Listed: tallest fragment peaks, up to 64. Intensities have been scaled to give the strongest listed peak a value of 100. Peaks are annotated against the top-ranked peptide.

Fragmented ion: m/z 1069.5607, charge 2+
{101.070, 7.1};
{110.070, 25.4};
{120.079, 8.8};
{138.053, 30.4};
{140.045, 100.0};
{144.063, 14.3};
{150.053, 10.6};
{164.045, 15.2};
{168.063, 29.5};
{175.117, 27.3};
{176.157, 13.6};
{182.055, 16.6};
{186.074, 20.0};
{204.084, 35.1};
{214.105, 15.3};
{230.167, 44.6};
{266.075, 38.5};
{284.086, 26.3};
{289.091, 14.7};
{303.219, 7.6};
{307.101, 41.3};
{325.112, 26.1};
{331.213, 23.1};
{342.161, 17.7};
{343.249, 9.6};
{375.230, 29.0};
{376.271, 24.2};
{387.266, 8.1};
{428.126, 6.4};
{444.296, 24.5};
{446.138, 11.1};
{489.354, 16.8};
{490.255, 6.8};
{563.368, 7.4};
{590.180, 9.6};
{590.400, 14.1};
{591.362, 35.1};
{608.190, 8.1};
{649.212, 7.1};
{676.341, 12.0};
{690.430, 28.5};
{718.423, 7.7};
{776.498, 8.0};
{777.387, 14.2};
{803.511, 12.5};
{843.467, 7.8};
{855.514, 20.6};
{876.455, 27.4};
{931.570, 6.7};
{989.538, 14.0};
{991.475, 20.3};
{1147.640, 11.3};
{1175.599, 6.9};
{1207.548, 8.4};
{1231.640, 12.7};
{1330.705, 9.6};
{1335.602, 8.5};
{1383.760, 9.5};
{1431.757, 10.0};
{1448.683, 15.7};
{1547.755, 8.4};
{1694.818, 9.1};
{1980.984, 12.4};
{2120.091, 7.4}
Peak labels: 175.117 y1 +R, 375.230 y3 +SI, 490.255 y4 +D, 991.475 y8, 1207.548 y10 +TD, 1335.602 y11 +Q, 1448.683 y12 +L, 1547.755 y13 +V, 1694.818 y14 +F, 331.213 b1 +(tmt)-T, 444.296 b2 +L, 591.362 b3 +F, 690.430 b4 +V, 803.511 b5 +L, 931.570 b6 +Q, 1147.640 b8 +TD, 303.219 a1, 563.368 a3, 101.070 immonium Q, 120.079 immonium F, 230.167 whole tag
Leading candidate: (tmt)-TLFVLQTDVLC(cam)EDSIR
Confidence: high
Close rivals: none close
PTMs: a TMT 6/10/11-plex tag on the N-terminus and carbamidomethylation on C11; Theoretical neutral mass: 2137.1292 Da; Error: -10.4 ppm; Bonds covered: 10 of 15; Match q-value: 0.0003; Source protein: Uncharacterized protein (NEMVEDRAFT_v1g97735, A7RYH0); Species: Nematostella vectensis; Precursor neutral mass: 2137.107 Da; Residues whose order the peaks leave open: T7-D8, V9-E12, S14-I15

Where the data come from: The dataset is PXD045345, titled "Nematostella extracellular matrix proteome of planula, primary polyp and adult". Derived from Nematostella vectensis. The sample: material: decellularized mesoglea (extracellular matrix). Proteins were digested with trypsin. Instrument = Q Exactive.